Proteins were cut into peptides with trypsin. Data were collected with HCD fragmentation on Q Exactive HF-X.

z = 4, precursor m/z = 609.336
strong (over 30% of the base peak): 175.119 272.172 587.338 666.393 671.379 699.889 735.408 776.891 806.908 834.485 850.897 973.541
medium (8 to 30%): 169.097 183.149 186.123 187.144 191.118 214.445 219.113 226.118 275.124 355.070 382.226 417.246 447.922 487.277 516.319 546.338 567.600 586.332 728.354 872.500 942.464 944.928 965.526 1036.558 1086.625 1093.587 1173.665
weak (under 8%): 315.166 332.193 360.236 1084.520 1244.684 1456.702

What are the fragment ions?
175.12 y(1) +R, 272.17 y(2) +P, 872.50 y(8), 973.54 y(9) +T, 487.28 y(9)++, 1086.63 y(10) +I, 1173.67 y(11) +S, 587.34 y(11)++, 1244.68 y(12) +A, 671.38 y(13)++ +P, 447.92 y(13)+++, 699.89 y(14)++ +G, 735.41 y(15)++ +A, 666.39 b(6), 382.23 b(7)++ +P, 834.49 b(8) +A, 965.53 b(9) +M, 1036.56 b(10) +A, 1093.59 b(11) +G, 169.10 internal PA, 226.12 internal GPA

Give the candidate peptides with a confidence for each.
IRPLEGPAMAGPASITTDGAKKPR (99%)

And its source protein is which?
Proline-rich protein 12 (Prr12, E9PYL2), residues 1169 to 1192.

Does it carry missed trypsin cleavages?
1 missed, following K21.